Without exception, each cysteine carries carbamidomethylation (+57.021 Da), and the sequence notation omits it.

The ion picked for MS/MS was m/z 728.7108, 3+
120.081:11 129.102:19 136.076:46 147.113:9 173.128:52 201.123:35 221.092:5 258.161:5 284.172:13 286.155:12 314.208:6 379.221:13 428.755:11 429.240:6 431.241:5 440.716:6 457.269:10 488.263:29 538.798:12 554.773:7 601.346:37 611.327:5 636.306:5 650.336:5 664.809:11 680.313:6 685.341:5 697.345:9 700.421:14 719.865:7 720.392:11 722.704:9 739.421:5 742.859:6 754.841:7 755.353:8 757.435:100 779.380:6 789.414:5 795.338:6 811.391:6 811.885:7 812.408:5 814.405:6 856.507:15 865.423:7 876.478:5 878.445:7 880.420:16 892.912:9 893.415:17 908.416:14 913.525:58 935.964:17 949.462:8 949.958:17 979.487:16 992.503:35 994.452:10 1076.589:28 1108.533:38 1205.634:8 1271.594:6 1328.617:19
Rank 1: SLLDKYCVEYGVGVIGFHK
Conf.: high
Runners-up: none
Theoretical neutral mass: 2183.1085 Da
Matched intensity: 79%
Explained peaks:
120.081  imm(F)
129.102  y1-H2O
136.076  imm(Y)
147.113  y1
173.128  a2
201.123  b2
221.092  int(YG)
284.172  y2
314.208  b3
379.221  y7²⁺
428.755  y8²⁺
429.240  b4
431.241  y3
440.716  b7²⁺
457.269  y9²⁺
488.263  y4
538.798  y10²⁺
554.773  b9²⁺
601.346  y5
636.306  b10²⁺
664.809  b11²⁺
700.421  y6
720.392  b6
722.704  precursor-H2O³⁺
742.859  b13²⁺
757.435  y7
814.405  y14²⁺
856.507  y8
878.445  y15²⁺
880.420  b7
913.525  y9
935.964  y16²⁺
979.487  b8
992.503  y17²⁺
1076.589  y10
1108.533  b9
1205.634  y11
1271.594  b10
1328.617  b11

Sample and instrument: The sample: run type: standard. Ion dissociation was performed by HCD. Source: synthetic peptides.